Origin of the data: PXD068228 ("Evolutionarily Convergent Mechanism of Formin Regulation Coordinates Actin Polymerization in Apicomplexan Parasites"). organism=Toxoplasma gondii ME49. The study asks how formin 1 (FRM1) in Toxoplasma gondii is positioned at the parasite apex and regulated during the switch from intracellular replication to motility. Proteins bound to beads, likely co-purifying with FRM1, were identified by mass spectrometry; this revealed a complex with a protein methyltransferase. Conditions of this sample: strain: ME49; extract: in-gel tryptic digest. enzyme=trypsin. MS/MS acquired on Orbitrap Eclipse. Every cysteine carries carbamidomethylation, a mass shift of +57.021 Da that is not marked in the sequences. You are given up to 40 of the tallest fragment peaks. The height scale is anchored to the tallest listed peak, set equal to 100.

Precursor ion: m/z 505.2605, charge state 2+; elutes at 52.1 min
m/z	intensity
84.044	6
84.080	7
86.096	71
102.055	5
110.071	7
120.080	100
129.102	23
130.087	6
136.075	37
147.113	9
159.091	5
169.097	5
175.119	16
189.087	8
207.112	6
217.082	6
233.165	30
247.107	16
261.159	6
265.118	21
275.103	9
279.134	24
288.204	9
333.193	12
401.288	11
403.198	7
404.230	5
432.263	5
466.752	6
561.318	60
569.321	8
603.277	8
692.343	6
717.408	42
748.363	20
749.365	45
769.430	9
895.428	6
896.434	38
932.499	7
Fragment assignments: 175.12 [y(1) +R]; 288.20 [y(2) +I]; 401.29 [y(3) +I]; 561.32 [y(4) +C]; 717.41 [y(6) +GV]; 275.10 [b(2)-H2O]; 102.06 [a(1)]; 265.12 [a(2)]; 84.04 [immonium E-H2O]; 86.10 [immonium L/I]; 136.08 [immonium Y]
Candidate: EYGVCIIR, probability 99%
PTMs: only the fixed ones
Elemental formula: C44H72N12O13S
Theoretical neutral mass: 1008.5063 Da
Precursor mass error: +0.2 ppm
Matched intensity: 39%
Bond coverage: 5 of 7
Protein match: Phytanoyl-CoA dioxygenase (PhyH) superfamily protein (TGME49_313970, S8EXT4)
Residues: 583-590
Protein's organism: Toxoplasma gondii
Residues the ladder does not order: E1-Y2, G3-V4